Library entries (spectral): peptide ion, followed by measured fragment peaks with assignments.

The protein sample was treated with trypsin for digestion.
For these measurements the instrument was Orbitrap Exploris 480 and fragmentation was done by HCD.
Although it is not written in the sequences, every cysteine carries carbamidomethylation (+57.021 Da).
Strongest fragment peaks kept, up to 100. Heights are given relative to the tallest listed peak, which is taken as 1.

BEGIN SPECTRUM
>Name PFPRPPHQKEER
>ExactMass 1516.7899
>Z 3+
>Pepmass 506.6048
637.342 -- 1.000 y10^2+
217.134 -- 0.372 a2
710.877 -- 0.220 y11^2+
245.129 -- 0.095 b2
1020.523 -- 0.059 y8
628.830 -- 0.055 y10-17^2+
254.161 -- 0.048 internal PR
304.162 -- 0.045 y2
175.119 -- 0.031 y1
120.081 -- 0.027 imm. F
425.231 -- 0.026 y10^3+
593.297 -- 0.025
510.765 -- 0.022 y8^2+
689.358 -- 0.022 y5
471.854 -- 0.021
479.494 -- 0.021
970.524 -- 0.021
561.300 -- 0.019 y4
472.056 -- 0.016
702.362 -- 0.015 y11-17^2+
471.656 -- 0.015
829.448 -- 0.014 b7
336.670 -- 0.013 y5-17^2+
474.255 -- 0.013 y11^3+
1099.567 -- 0.012
588.816 -- 0.012 y9^2+
401.230 -- 0.012 internal FPR
129.103 -- 0.012
585.326 -- 0.010 internal PRPPH
END SPECTRUM
P(correct): 0.99